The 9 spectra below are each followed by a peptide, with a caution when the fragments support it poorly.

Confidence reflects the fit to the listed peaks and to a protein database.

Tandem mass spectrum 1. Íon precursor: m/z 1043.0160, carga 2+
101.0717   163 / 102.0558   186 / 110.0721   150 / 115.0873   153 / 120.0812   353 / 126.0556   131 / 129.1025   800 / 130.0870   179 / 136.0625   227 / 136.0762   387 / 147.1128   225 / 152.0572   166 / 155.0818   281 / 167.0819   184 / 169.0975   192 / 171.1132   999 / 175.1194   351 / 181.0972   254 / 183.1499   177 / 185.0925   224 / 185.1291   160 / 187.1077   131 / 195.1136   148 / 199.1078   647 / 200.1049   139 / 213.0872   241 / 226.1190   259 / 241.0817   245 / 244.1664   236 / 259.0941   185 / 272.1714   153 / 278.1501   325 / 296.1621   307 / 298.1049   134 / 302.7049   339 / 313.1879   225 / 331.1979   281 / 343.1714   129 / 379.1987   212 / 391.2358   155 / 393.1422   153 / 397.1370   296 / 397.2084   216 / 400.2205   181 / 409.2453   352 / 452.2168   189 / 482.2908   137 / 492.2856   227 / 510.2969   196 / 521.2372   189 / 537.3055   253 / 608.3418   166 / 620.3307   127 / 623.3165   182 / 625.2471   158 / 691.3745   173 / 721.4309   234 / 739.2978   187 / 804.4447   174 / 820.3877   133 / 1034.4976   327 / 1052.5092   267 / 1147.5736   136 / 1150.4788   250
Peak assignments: no ion series assigned
Call: no peptide assigned

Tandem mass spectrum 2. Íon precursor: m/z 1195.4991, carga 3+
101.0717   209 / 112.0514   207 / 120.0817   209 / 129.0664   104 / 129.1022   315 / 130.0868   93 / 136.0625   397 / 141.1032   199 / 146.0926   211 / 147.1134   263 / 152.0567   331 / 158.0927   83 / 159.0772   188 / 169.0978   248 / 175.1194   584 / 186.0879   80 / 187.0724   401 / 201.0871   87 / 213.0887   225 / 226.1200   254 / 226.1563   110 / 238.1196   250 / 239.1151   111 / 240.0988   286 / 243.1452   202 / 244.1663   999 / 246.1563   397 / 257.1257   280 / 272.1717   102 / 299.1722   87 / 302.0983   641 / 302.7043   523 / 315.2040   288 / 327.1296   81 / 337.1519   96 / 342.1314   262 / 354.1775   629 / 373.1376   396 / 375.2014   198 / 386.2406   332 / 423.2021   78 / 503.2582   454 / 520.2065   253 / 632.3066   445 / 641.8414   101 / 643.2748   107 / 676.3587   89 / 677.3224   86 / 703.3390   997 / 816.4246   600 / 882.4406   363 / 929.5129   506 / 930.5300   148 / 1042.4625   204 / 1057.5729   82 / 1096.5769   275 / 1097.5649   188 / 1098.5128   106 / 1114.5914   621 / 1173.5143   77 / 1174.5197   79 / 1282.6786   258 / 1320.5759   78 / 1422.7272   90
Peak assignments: no ion series assigned
Call: none found

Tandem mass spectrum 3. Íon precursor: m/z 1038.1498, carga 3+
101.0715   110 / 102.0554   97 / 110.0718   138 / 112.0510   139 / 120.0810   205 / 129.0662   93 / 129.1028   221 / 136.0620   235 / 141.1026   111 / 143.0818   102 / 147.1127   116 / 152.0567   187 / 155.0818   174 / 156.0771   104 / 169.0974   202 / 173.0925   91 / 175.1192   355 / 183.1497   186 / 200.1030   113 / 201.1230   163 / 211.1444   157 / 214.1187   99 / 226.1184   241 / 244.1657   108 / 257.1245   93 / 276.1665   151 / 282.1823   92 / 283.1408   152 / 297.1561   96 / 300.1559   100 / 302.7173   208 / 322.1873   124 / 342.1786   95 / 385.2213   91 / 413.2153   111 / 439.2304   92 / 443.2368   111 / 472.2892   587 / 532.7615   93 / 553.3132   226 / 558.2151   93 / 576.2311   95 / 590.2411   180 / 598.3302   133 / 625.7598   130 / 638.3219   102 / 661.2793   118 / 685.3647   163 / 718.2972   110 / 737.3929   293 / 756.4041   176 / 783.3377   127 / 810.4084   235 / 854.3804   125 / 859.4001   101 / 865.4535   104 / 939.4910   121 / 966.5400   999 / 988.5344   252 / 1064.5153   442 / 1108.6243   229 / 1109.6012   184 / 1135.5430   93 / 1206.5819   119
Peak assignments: no ion series assigned
Call: no reliable match

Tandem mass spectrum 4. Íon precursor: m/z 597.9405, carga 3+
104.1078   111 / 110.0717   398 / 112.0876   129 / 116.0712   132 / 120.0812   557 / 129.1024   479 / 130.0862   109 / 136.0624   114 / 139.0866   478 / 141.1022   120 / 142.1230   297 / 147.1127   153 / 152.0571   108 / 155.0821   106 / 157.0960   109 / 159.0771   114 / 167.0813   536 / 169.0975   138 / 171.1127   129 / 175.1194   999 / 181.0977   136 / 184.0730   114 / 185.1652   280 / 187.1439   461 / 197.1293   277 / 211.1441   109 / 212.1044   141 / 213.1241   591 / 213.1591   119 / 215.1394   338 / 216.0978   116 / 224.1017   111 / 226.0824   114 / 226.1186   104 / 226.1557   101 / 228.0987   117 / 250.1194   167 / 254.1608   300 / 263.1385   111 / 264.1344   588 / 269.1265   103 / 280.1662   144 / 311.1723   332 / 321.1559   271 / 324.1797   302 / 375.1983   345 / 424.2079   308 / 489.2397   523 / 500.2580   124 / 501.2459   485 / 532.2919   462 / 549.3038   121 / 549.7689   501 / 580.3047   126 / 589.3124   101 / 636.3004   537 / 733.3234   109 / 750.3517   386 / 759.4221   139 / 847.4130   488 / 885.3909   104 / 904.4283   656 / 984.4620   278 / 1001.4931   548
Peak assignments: y1+ +R = 175.12, y3+ +AE = 375.20, y4+ +N = 489.24, y5+ +F = 636.30, y6+ +N = 750.35, y7+ +P = 847.41, y7++ = 424.21, y8+ +G = 904.43, y9+ +P = 1001.49, y9++ = 501.25, y10++ +P = 549.77, b2+ +LT = 215.14, y6-NH3+ = 733.32, y9-NH3+ = 984.46, b2-H2O+ = 197.13, b3-H2O+ = 311.17, a2+ = 187.14, int(PG) = 155.08, int(NP) = 212.10, int(TN) = 216.10, int(GPN) = 269.13, imm(R-NH3) = 112.09, imm(F) = 120.08
Call: LTNPTS[Phospho]PPGPNFNAER
Est. probability: 75%
Could also be: LTNPT[Phospho]SPPGPNFNAER (15%); LT[Phospho]NPTSPPGPNFNAER (5%)
Same sequence; the site is what is uncertain.

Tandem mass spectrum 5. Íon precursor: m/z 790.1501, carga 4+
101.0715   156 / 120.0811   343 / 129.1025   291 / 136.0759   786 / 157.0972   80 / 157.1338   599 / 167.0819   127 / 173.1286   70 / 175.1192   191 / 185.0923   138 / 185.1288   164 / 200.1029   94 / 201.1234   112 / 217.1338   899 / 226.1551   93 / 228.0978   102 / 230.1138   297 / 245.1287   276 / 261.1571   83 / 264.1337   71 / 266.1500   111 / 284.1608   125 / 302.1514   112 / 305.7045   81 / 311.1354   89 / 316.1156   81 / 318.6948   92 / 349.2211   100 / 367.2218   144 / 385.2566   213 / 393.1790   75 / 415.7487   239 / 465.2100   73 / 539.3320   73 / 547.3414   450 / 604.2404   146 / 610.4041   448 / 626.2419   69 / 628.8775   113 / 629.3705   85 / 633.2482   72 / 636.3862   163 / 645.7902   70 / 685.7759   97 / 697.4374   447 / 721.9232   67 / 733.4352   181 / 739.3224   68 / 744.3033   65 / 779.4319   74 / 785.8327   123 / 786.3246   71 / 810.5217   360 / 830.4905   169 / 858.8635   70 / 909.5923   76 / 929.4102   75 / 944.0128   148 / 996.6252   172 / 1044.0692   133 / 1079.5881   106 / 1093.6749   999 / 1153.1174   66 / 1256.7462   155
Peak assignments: no ion series assigned
Call: no peptide assigned

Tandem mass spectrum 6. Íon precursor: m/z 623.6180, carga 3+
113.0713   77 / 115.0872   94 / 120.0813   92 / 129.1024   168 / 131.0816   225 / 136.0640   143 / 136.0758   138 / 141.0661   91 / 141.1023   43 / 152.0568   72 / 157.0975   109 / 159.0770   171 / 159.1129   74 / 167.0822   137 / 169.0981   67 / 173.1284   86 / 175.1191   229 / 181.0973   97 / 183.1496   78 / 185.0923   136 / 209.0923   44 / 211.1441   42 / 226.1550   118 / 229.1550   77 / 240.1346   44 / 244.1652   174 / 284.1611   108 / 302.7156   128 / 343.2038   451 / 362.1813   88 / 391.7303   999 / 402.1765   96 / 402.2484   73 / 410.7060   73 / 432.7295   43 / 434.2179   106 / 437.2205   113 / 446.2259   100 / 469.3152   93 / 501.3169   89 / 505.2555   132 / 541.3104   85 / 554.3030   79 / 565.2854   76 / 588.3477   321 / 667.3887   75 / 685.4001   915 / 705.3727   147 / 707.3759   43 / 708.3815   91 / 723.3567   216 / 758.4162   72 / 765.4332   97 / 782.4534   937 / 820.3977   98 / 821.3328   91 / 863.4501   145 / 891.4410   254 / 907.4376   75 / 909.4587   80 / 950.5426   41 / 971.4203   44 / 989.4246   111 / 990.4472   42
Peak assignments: y1+ +R = 175.12, y3+ +LN = 402.25, y4+ +V = 501.32, y5+ +S = 588.35, y6+ +P = 685.40, y6++ = 343.20, y7+ +P = 782.45, y7++ = 391.73, y9+ +PA = 950.54, b2+ +GT = 159.08, y6-H2O+ = 667.39, y7-NH3+ = 765.43, b2-H2O+ = 141.07, b3-H2O+ = 240.13, b8-H3PO4+ = 821.33, b10-H3PO4+ = 989.42, a2+ = 131.08, int(PA-CO) = 141.10, int(PS-CO) = 157.10, int(PS-H2O) = 167.08, int(PA) = 169.10, int(PS) = 185.09, int(PSV) = 284.16
Call: GTVS[Phospho]GRNS[Phospho]PAPPSVLNR
Est. probability: 85%
Could also be: GT[Phospho]VSGRNS[Phospho]PAPPSVLNR (10%)
Same sequence; the site is what is uncertain.
Elemental formula: C71H123N25O30P2 | Precursor mass error: -1.1 ppm | Cleavages seen: 8 of 16

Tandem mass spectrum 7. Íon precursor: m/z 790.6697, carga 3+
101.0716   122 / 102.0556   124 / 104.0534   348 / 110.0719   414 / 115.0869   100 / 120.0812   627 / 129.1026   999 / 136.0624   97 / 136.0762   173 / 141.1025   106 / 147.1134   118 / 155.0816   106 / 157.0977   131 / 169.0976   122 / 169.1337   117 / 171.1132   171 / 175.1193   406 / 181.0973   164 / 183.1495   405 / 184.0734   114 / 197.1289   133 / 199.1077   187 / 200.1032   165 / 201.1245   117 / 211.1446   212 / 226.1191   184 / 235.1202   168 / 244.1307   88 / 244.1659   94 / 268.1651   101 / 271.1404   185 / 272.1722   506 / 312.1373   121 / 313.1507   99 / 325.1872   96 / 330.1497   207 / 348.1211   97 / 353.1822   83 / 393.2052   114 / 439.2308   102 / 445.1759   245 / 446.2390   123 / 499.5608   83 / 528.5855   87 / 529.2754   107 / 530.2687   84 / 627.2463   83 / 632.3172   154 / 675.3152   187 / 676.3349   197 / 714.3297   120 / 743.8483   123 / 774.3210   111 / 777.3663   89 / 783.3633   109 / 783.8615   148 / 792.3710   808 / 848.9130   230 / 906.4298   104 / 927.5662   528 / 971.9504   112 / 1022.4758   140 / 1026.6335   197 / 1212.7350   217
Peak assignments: y1+ +R = 175.12, y4+ +PSS = 446.24, b3+ +MPT = 330.15, y2-H2O+ = 244.13, y8-H3PO4++ = 393.21, y13-H3PO4++ = 675.32, y14-H3PO4++ = 743.85, y15-H3PO4++ = 792.37, y16-H3PO4++ = 848.91, y17-H3PO4++ = 906.43, y18-H3PO4++ = 971.95, y19-H3PO4++ = 1022.48, b3-H2O+ = 312.14, int(TMD) = 348.12, int(PTMD) = 445.18, imm(Q) = 101.07, imm(E) = 102.06, imm(M) = 104.05, imm(H) = 110.07, imm(Y) = 136.08
Call: MPTMDLPHGYSQEGGS[Phospho]RPSSR
Est. probability: 80%
Could also be: MPTMDLPHGYSQEGGSRPSS[Phospho]R (10%); MPTMDLPHGYS[Phospho]QEGGSRPSSR (10%)
Same sequence; the site is what is uncertain.

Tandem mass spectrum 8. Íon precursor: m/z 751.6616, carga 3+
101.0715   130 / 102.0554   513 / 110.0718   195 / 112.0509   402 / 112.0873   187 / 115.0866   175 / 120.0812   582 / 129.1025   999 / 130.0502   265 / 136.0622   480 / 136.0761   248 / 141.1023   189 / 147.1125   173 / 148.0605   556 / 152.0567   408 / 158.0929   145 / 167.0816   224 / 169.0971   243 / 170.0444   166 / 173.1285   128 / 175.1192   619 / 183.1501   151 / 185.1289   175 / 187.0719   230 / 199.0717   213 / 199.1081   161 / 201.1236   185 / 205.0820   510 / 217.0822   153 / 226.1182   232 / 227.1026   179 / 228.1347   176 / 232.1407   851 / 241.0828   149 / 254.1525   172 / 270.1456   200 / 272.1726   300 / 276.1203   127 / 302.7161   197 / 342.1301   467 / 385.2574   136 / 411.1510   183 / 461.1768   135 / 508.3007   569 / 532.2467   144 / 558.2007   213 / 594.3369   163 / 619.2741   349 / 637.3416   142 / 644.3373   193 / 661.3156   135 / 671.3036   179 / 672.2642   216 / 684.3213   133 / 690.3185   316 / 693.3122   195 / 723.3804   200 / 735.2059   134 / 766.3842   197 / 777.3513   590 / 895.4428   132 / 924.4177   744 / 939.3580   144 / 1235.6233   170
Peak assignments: no ion series assigned
Call: unknown

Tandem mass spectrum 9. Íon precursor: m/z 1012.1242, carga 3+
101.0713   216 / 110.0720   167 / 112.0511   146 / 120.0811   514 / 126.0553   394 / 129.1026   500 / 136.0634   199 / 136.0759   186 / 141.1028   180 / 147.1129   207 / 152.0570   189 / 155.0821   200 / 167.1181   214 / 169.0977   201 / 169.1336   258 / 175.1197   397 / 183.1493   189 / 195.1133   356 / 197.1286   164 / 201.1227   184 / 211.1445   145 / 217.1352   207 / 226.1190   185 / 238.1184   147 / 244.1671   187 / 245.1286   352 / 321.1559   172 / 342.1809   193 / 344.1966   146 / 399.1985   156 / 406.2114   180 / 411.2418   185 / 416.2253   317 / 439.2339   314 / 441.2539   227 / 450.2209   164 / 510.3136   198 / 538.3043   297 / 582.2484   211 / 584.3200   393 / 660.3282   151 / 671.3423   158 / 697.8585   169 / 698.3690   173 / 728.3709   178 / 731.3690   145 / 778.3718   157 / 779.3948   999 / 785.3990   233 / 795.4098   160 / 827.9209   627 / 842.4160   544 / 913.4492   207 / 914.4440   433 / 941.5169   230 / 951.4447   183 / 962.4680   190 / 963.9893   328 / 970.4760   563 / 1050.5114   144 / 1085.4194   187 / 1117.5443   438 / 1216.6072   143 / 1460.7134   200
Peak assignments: no ion series assigned
Call: no peptide assigned

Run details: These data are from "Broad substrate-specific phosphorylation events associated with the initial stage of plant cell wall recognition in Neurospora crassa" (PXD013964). The sample was sourced from Neurospora crassa. Instrument = Q Exactive.